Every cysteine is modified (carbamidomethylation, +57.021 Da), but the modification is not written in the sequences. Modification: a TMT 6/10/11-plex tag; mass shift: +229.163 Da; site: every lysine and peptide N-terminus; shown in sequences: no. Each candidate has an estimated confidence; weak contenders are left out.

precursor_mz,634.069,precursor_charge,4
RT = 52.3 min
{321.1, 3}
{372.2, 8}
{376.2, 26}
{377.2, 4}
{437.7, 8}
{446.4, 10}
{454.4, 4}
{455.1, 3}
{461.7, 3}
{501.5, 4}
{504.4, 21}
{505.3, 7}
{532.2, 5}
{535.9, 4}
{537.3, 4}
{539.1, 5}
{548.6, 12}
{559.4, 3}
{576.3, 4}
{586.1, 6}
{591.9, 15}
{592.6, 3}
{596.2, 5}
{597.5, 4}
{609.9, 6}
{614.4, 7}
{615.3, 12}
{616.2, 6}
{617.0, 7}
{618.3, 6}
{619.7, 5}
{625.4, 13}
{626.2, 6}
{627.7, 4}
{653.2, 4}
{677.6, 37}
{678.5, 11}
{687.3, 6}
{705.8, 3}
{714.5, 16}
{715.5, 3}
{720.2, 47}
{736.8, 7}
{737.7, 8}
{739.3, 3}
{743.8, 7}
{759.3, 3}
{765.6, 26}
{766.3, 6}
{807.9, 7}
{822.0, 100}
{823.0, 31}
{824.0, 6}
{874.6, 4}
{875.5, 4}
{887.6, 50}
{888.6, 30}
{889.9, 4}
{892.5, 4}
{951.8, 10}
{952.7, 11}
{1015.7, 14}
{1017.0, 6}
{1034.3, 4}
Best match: EDSARVY[+79.9663]ENVGLMQQQK (98%)
Calculated mass: 2532.2449 Da
Intensity explained: 39%
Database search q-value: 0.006
Protein's organism: Homo sapiens
Measured neutral mass: 2532.247 Da
Interpreted peaks:
376.2  y1
377.2  y1 M+1
446.4  y5^2 or a2
504.4  y2
505.3  y2 M+1
615.3  y3-NH3 or b4-NH3
765.6  b11^2
822.0  b12^2
887.6  b6 or b13^2
951.8  y13^2 or b14^2
1015.7  b15^2

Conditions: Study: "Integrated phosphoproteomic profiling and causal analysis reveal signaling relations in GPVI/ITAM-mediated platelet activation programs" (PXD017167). Sample origin: Homo sapiens. Experimental condition: material: washed platelets; clinical group: healthy; extract: phosphotyrosine immunoaffinity enriched peptides. The digesting enzyme was trypsin. Mass spectrometer Orbitrap Fusion ETD, fragmentation CID. Expect fragment mass errors of up to 0.5 m/z.